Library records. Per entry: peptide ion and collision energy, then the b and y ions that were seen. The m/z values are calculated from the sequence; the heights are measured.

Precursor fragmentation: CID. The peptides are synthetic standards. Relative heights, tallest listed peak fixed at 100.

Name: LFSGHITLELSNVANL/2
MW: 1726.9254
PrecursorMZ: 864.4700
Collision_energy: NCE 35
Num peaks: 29
246.145 2 y2
317.182 9 y3
416.250 4 y4
530.293 5 y5
542.272 2 b5
556.311 1 b10(2+)
599.827 9 b11(2+)
617.325 12 y6
655.356 9 b6
656.848 12 b12(2+)
690.878 1 y13(2+)
706.383 33 b13(2+)
730.409 14 y7
734.394 11 y14(2+)
741.901 21 b14(2+)
756.404 11 b7
798.923 100 b15(2+)
807.928 7 y15(2+)
869.488 4 b8
972.536 5 y9
998.531 31 b9
1073.584 5 y10
1111.615 42 b10
1186.668 5 y11
1198.647 12 b11
1312.690 10 b12
1411.758 40 b13
1467.780 1 y14
1482.795 27 b14

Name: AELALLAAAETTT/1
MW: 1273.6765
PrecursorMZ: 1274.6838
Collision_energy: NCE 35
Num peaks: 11
593.278 2 y6
611.376 4 b6
664.315 4 y7
682.413 17 b7
753.451 36 b8
777.399 4 y8
824.488 60 b9
890.483 2 y9
953.530 98 b10
1054.578 100 b11
1155.626 62 b12

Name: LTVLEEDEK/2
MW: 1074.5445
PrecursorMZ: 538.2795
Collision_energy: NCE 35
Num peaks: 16
215.139 20 b2
276.155 8 y2
314.207 7 b3
391.182 4 y3
427.292 11 b4
431.214 16 y7(2+)
481.737 2 y8(2+)
520.225 15 y4
556.334 4 b5
649.268 47 y5
685.377 2 b6
762.352 63 y6
800.404 12 b7
861.420 100 y7
929.446 2 b8
962.468 9 y8

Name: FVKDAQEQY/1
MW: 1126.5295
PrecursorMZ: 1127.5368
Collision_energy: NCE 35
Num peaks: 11
439.182 3 y3
490.266 10 b4
561.303 13 b5
567.241 2 y4
638.278 4 y5
689.362 35 b6
753.305 3 y6
818.404 59 b7
881.400 63 y7
946.463 100 b8
980.468 5 y8

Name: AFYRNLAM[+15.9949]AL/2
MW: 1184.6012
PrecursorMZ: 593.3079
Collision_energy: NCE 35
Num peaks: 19
203.139 7 y2
219.113 5 b2
350.174 11 y3
418.724 2 b7(2+)
421.212 8 y4
484.255 8 y8(2+)
492.242 93 b8(2+)
527.761 100 b9(2+)
534.296 2 y5
538.277 4 b4
557.789 2 y9(2+)
648.339 3 y6
652.320 2 b5
765.404 19 b6
804.440 2 y7
836.441 25 b7
967.503 6 y8
983.477 29 b8
1054.514 12 b9

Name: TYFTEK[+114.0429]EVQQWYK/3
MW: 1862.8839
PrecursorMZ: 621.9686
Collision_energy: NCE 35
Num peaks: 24
265.118 14 b2
310.176 2 y2
376.690 1 y5(2+)
412.187 3 b3
426.224 3 y6(2+)
490.745 2 y7(2+)
496.255 3 y3
507.232 2 b7(2+)
513.234 2 b4
556.767 3 b8(2+)
611.814 4 y8(2+)
642.277 1 b5
676.336 4 y9(2+)
684.825 1 b10(2+)
726.859 25 y10(2+)
752.373 10 y5
777.865 1 b11(2+)
800.394 100 y11(2+)
851.441 3 y6
859.396 2 b12(2+)
881.925 4 y12(2+)
884.415 1 b6
980.484 1 y7
1013.457 1 b7

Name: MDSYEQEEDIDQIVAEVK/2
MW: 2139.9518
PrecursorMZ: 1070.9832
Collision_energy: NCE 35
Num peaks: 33
334.107 1 b3
375.224 11 y3
446.261 40 y4
497.170 2 b4
507.795 2 y9(2+)
545.329 41 y5
626.213 11 b5
658.413 18 y6
754.271 12 b6
758.380 3 y13(2+)
786.472 23 y7
822.902 1 y14(2+)
883.314 26 b7
901.499 100 y8
904.433 9 y15(2+)
947.949 12 y16(2+)
1005.463 2 y17(2+)
1012.356 24 b8
1014.583 34 y9
1127.383 17 b9
1129.610 68 y10
1240.467 42 b10
1258.652 65 y11
1355.494 11 b11
1387.695 53 y12
1483.553 9 b12
1515.754 37 y13
1596.637 32 b13
1644.796 17 y14
1695.705 25 b14
1766.743 9 b15
1895.785 10 b16
1994.854 6 b17

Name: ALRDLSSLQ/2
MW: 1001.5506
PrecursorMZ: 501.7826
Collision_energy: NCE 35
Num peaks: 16
147.076 13 y1
185.128 1 b2
260.160 13 y2
341.230 7 b3
347.193 7 y3
372.206 1 b7(2+)
428.748 9 b8(2+)
434.225 11 y4
456.257 2 b4
466.264 2 y8(2+)
569.341 17 b5
656.373 17 b6
662.336 4 y6
743.405 19 b7
818.437 4 y7
856.489 100 b8

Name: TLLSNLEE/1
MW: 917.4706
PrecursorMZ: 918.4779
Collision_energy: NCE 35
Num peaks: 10
277.103 1 y2
328.223 6 b3
390.187 6 y3
415.255 3 b4
504.230 11 y4
529.298 20 b5
591.262 26 y5
642.382 100 b6
704.346 56 y6
771.425 85 b7

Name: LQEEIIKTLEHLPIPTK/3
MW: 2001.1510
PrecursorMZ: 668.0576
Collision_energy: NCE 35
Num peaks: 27
242.150 8 b2
345.213 13 y3
371.193 2 b3
403.250 5 y7(2+)
458.297 1 y4
467.771 1 y8(2+)
500.235 3 b4
555.350 23 y5
574.837 3 y10(2+)
613.319 3 b5
638.885 7 y11(2+)
695.427 8 y12(2+)
724.411 17 b12(2+)
726.403 2 b6
751.969 5 y13(2+)
772.938 2 b13(2+)
805.493 5 y7
816.490 18 y14(2+)
829.480 10 b14(2+)
854.498 1 b7
878.006 1 b15(2+)
881.011 100 y15(2+)
928.530 5 b16(2+)
934.536 3 y8
945.041 7 y16(2+)
1148.667 2 y10
1197.672 3 b10

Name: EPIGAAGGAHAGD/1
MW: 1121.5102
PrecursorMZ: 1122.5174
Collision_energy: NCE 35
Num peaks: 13
399.162 10 y4
470.199 5 y5
527.221 9 y6
584.242 30 y7
655.279 27 y8
724.362 11 b9
726.317 6 y9
783.338 84 y10
861.421 46 b10
896.422 43 y11
932.458 100 b11
989.480 36 b12
993.475 67 y12

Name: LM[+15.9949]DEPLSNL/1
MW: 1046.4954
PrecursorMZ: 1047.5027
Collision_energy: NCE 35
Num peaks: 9
505.196 6 b4
543.314 67 y5
602.249 3 b5
672.356 7 y6
715.333 25 b6
787.383 16 y7
802.365 20 b7
916.408 100 b8
934.419 9 y8